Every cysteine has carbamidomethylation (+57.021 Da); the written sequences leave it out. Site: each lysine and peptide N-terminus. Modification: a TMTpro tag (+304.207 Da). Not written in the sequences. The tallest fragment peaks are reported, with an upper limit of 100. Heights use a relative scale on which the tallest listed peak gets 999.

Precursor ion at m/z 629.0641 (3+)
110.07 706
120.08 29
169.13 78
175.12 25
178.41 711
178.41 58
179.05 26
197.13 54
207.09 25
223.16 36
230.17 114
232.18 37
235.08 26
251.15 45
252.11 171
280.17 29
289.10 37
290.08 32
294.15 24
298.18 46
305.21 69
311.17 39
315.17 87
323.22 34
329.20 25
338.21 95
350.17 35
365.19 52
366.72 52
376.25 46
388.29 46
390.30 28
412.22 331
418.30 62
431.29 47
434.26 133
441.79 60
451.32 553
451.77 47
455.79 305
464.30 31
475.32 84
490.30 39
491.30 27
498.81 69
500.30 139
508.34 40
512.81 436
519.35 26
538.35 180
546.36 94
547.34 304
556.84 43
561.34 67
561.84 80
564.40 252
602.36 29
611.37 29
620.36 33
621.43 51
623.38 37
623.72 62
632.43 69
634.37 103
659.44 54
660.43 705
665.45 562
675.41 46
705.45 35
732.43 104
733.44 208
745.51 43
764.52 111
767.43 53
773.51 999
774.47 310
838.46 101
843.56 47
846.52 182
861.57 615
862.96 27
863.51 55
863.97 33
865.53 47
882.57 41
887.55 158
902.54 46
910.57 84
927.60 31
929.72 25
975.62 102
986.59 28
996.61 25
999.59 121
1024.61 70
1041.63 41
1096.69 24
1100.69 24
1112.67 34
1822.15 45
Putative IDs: {"ELILHNPVTLK": "confident"}
Intensity explained: 63%
Backbone bonds with an ion: 10 of 10
Protein match: Probable ATP-dependent RNA helicase DDX56 (DDX56, Q9NY93)
Protein's organism: Homo sapiens
Order taken from the database: none
Labelled peaks: Imm-H at 110.07, internal PV-CO at 169.13, internal PV at 197.13, internal LH-CO at 223.16, internal LH at 251.15, internal HN at 252.11, internal PVT-H2O at 280.17, internal PVT at 298.18, tag ion at 305.21, internal NPV at 311.17, internal LHN at 365.19, internal NPVT at 412.22, y5 2+ at 431.29, b1 at 434.26, y1 at 451.32, b5 2+ at 455.79, b6 2+ at 512.81, a2 at 519.35, b2 at 547.34, y7 2+ at 556.84, b7 2+ at 561.34, b7 2+ isotope at 561.84, y2 at 564.40, b8-NH3 2+ at 602.36, prec-NH3 3+ at 623.38, prec-NH3 3+ isotope at 623.72, a3 at 632.43, b3 at 660.43, y3 at 665.45, a4 at 745.51, y4 at 764.52, b4 at 773.51, y5-H2O at 843.56, y5 at 861.57, a5 at 882.57, b5 at 910.57, y6 at 975.62, a6 at 996.61, b6 at 1024.61, y7 at 1112.67

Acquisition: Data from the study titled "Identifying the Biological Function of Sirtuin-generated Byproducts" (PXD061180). Organism(s): Homo sapiens. Recorded for this sample: strain: HCT116; material: cell lysate; extract: soluble fraction after 48-58 °C heat gradient; multiplexed treatments: water control, O-acetyl-ADP-ribose, ADP-ribose, nicotinamide, NAD, AMP (1 mM each). Protein cleavage by trypsin. Recorded with HCD fragmentation (instrument: Orbitrap Fusion Lumos).